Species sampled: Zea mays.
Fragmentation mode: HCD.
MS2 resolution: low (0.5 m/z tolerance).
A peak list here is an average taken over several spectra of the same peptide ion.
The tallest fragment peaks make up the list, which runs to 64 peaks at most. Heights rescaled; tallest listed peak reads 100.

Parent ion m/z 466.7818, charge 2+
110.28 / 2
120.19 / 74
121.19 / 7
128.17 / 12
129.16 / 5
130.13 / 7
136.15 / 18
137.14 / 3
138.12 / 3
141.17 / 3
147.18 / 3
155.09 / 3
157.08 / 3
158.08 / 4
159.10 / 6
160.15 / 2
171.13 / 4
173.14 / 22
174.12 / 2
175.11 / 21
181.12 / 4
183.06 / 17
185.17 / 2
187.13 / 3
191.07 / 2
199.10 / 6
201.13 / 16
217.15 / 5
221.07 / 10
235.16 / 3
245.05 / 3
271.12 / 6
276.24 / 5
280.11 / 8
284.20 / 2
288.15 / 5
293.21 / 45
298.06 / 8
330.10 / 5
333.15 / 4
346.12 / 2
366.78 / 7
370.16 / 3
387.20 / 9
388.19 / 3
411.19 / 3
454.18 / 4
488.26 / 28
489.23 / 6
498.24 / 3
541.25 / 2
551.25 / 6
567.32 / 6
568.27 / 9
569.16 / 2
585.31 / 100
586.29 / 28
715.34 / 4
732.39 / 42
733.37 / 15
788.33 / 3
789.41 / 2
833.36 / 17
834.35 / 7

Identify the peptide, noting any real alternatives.
VTFPTVLR
Assignment confidence: almost certain

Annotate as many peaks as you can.
imm(F) at 120.19, y1-H2O at 157.08, y1-NH3 at 158.08, a2 at 173.14, y1 at 175.11, b2-H2O at 183.06, b2 at 201.13, y2-NH3 at 271.12, y2 at 288.15, y5++ at 293.21, b3-H2O at 330.10, y3-NH3 at 370.16, y3 at 387.20, y3 iso1 at 388.19, y4 at 488.26, y4 iso1 at 489.23, y5-H2O at 567.32, y5-NH3 at 568.27, y5-NH3 iso1 at 569.16, y5 at 585.31, y5 iso1 at 586.29, y6-NH3 at 715.34, y6 at 732.39, y6 iso1 at 733.37, y7 at 833.36, y7 iso1 at 834.35